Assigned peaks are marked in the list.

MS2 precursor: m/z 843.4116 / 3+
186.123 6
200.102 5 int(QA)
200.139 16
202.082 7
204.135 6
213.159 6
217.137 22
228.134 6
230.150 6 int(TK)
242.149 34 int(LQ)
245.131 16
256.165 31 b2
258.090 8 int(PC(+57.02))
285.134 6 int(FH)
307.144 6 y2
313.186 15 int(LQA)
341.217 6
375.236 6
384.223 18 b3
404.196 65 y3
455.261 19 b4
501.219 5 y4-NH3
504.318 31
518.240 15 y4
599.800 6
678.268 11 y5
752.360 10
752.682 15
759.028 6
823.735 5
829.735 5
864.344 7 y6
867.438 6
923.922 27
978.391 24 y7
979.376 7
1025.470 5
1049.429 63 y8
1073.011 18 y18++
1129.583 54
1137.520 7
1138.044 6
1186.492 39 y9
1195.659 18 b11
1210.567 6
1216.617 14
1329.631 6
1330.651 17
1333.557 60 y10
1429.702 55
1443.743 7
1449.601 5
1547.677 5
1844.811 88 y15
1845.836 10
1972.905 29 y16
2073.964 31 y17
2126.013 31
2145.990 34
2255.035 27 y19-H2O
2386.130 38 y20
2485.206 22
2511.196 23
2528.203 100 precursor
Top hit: (+43.01)-VLQATKPTVVDFHANWC(+57.02)NPC(+57.02)K
Estimated probability: 0.85
Mods: carbamylation on the N-terminus, carbamidomethylation on C17 and carbamidomethylation on C20 | Elemental formula: C111H170N32O32S2 | Share of listed intensity explained: 60% | Bond coverage: 15 of 20 | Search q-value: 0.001 | Source protein: Thioredoxin domain-containing protein (NEMVEDRAFT_v1g79012, A7REX0) | Residues the ladder does not order: P7-D11, C20-K21

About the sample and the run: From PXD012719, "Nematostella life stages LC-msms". The sample was obtained from Nematostella vectensis. Proteins were proteolysed with trypsin. What were the spectra measured on? Q Exactive. Peaks come from MaxQuant's processed lists, in which most multiply charged fragments are given as 1+.